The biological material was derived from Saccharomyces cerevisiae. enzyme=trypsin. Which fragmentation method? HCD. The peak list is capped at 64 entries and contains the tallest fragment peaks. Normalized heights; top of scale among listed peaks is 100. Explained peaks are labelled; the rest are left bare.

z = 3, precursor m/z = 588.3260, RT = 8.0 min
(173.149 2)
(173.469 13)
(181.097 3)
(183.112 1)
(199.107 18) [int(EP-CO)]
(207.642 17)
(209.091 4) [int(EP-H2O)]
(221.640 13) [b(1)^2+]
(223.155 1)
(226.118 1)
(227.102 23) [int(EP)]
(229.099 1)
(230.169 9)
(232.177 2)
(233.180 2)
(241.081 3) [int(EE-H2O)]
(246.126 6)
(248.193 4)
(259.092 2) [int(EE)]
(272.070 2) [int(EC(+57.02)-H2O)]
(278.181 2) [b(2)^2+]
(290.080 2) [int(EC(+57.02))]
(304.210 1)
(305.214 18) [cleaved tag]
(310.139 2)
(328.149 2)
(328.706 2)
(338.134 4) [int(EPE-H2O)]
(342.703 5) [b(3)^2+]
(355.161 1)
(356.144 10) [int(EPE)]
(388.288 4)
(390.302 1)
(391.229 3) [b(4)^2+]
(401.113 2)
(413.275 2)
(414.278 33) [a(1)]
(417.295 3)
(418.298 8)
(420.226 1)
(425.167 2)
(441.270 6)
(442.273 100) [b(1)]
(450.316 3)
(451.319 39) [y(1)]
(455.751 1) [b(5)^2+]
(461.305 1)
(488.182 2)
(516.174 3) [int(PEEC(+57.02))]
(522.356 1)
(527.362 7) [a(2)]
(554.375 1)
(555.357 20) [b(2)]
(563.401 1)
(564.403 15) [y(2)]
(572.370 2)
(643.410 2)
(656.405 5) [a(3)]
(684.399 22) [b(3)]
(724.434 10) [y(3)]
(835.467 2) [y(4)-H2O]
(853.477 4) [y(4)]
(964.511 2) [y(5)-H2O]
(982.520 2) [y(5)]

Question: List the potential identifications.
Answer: (+304.21)-HIEPEEC(+57.02)LK(+304.21)
Assignment confidence: 0.99